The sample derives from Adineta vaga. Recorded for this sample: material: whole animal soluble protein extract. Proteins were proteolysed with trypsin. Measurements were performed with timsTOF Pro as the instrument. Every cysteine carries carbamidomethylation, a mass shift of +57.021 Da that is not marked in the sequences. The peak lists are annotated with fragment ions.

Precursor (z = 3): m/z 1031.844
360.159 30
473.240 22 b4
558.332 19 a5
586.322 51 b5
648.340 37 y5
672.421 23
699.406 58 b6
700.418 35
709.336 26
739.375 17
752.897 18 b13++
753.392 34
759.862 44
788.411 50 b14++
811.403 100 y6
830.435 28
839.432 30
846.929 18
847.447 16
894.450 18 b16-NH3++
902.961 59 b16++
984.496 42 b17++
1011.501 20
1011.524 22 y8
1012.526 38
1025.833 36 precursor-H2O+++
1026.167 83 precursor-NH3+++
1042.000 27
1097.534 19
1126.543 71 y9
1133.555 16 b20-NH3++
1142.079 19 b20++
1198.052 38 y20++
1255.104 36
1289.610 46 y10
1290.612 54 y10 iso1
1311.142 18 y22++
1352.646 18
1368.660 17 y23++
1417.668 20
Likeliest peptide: LPFDLLSDFNKDVATKYDSLYEQFPK
Probability: 90%
Modifications: none; Elemental formula: C145H213N31O44; Explained intensity: 65%; Bond coverage: 11 of 25; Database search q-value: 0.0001